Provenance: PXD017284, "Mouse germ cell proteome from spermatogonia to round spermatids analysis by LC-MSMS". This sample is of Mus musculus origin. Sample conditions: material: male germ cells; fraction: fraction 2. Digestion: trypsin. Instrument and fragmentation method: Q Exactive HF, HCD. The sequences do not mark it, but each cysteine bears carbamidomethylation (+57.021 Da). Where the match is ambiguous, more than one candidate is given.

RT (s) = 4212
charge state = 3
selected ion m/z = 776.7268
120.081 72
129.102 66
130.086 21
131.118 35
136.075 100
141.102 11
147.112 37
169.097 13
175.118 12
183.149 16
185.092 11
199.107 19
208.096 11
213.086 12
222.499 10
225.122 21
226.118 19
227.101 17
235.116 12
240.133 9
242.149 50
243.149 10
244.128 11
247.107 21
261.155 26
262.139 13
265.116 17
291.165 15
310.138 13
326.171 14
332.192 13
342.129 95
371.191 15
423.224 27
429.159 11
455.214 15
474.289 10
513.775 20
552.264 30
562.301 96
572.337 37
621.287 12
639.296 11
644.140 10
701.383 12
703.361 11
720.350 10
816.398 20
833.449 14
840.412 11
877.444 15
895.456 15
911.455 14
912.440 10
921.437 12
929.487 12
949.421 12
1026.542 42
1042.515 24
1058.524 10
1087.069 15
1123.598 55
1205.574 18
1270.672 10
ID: KQPPDIESFYPPIDEPAIGSK [almost certain]
Intensity explained: 71%
Cleavages seen: 10 of 20
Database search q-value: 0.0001
Precursor neutral mass: 2327.159 Da
Peak annotations:
m/z 120.081: b2-H2O++
m/z 129.102: y1-H2O
m/z 130.086: y1-NH3
m/z 136.075: immonium Y
m/z 147.112: y1
m/z 169.097: b3-NH3++
m/z 185.092: internal PD-CO
m/z 199.107: internal EP-CO
m/z 213.086: internal PD
m/z 226.118: internal QP
m/z 227.101: internal EP
m/z 240.133: b2-NH3
m/z 242.149: internal AIG
m/z 291.165: y3
m/z 310.138: internal PPD
m/z 326.171: internal PDI
m/z 342.129: internal DEP
m/z 423.224: internal PPDI
m/z 455.214: internal PDIE
m/z 513.775: y10++
m/z 552.264: internal PPDIE
m/z 562.301: y11++
m/z 572.337: y6
m/z 639.296: internal PPDIES
m/z 701.383: y7
m/z 816.398: y8
m/z 877.444: b8-H2O
m/z 895.456: b8
m/z 929.487: y9
m/z 1026.542: y10
m/z 1042.515: b9
m/z 1123.598: y11
m/z 1205.574: b10